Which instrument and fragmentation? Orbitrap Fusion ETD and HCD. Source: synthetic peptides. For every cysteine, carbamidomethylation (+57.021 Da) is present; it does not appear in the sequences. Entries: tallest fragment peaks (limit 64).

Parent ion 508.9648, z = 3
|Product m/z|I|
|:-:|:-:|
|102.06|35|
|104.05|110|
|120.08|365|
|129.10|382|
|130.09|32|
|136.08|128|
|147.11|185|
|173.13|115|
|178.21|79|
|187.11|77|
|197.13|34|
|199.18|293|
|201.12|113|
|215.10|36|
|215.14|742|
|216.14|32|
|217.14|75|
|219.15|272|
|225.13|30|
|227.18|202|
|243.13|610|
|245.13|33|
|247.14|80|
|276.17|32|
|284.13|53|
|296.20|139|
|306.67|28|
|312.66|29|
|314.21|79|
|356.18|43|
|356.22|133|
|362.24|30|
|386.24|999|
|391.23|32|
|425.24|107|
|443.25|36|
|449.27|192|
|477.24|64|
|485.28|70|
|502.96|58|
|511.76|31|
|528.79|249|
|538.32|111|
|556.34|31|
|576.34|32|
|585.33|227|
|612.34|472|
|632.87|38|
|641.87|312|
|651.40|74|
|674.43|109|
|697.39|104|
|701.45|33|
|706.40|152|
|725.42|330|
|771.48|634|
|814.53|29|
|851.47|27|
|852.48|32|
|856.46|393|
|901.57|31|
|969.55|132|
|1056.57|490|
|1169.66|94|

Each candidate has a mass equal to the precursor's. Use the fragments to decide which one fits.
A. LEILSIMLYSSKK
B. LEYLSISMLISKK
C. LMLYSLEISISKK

Final answer: A, LEILSIMLYSSKK. Per candidate, the matched b and y ions number 18 for A, 5 for B and 4 for C.

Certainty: very strong, 99%
Fragment matches:
* 147.11 = y(1)
* 362.24 = y(3)
* 449.27 = y(4)
* 612.34 = y(5)
* 306.67 = y(5)++
* 725.42 = y(6)
* 856.46 = y(7)
* 969.55 = y(8)
* 485.28 = y(8)++
* 1056.57 = y(9)
* 528.79 = y(9)++
* 1169.66 = y(10)
* 585.33 = y(10)++
* 641.87 = y(11)++
* 706.40 = y(12)++
* 243.13 = b(2)
* 356.22 = b(3)
* 556.34 = b(5)
* 129.10 = y(1)-H2O
* 130.09 = y(1)-NH3
* 216.14 = y(4)-H2O++
* 576.34 = y(10)-H2O++
* 632.87 = y(11)-H2O++
* 697.39 = y(12)-H2O++
* 225.13 = b(2)-H2O
* 538.32 = b(5)-H2O
* 651.40 = b(6)-H2O
* 215.14 = a(2)
* 502.96 = prec-H2O+++
* 173.13 = internal LS-CO
* 199.18 = internal IL-CO
* 201.12 = internal LS
* 217.14 = internal IM-CO
* 227.18 = internal IL
* 245.13 = internal IM
* 296.20 = internal ILS-H2O
* 314.21 = internal ILS
* 443.25 = internal EILS
* 102.06 = imm(E)
* 104.05 = imm(M)
* 136.08 = imm(Y)